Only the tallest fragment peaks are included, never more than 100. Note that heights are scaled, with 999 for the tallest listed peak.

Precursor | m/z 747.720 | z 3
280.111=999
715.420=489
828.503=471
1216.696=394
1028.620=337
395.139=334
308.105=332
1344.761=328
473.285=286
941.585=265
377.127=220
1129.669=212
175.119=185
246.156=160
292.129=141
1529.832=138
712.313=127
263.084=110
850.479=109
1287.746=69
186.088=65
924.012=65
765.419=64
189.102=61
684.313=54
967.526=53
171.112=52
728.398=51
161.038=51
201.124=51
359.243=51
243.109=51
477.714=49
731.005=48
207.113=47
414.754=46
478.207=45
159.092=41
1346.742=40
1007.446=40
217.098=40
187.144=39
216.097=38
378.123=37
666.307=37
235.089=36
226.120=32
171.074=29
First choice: C(cam)FSFGIGQGASTSLIK(gg)NIAR
ID confidence: very high, 99%
Chemical formula: C97H157N29O30S
Theoretical neutral mass: 2240.1372 Da
Matched intensity: 89%
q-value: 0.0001
From protein: von Willebrand factor A domain-containing protein 5A (Vwa5a, Q99KC8)
Location: 416-435
Protein's organism: Mus musculus
Precursor neutral mass: 2240.138 Da
Residues whose order the peaks leave open: C1-F2, G5-I6, G7-Q8
Fragment ions: internal-GI 171.112 | y1 175.119 | internal-GQ 186.088 | internal-SL 201.124 | internal-GAS 216.097 | internal-GQG 243.109 | y2 246.156 | a2 280.111 | internal-SFG 292.129 | b2 308.105 | y3 359.243 | b3-H2O 377.127 | b3 395.139 | y6²⁺ 414.754 | y4 473.285 | a6 684.313 | b6 712.313 | y5 715.420 | y13-NH3²⁺ 728.398 | y14²⁺ 765.419 | y6 828.503 | y16²⁺ 850.479 | y17²⁺ 924.012 | y7 941.585 | y18²⁺ 967.526 | b10-H2O 1007.446 | y8 1028.620 | y9 1129.669 | y10 1216.696 | y11 1287.746 | y12 1344.761 | y14 1529.832

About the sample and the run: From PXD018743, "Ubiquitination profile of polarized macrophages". The origin of the sample is Mus musculus. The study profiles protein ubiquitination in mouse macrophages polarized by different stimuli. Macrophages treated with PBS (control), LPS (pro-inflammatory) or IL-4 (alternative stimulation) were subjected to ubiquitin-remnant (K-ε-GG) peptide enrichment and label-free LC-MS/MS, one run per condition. Sample conditions: material: macrophages; treatment: lipopolysaccharide; extract: K-ε-GG ubiquitin remnant peptide enrichment. The peptides come from proteins digested with trypsin. Run on Q Exactive, fragmented with HCD.